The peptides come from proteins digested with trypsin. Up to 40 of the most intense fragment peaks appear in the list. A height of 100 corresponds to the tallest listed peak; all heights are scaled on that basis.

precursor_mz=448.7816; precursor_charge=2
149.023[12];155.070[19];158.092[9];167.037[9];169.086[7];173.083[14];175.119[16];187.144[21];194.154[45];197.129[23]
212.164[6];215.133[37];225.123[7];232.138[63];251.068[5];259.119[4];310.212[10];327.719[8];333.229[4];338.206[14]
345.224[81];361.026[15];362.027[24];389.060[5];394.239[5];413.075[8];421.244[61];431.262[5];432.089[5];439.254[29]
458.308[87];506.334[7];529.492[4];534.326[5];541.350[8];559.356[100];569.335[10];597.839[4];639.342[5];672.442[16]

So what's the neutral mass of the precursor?
(m/z − 1.00728) × 2 = 895.549 Da.

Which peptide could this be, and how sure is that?
[-17.0265]-QLLTLIGR
Estimated confidence: 99%

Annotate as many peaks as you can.
- 559.36: y5
- 458.31: y4
- 345.22: y3
- 232.14: y2
- 421.24: b4-H2O
- 439.25: b4
- 197.13: a2
- 672.44: y6
- 175.12: y1
- 338.21: b3
- 310.21: a3
- 158.09: y1-NH3
- 327.72: y6-H2O++
- 225.12: b2
- 534.33: b5-H2O

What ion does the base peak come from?
That peak, m/z 559.356, is y5: the last 5 residues (TLIGR), charge 1+.

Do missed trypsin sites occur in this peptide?
It has none.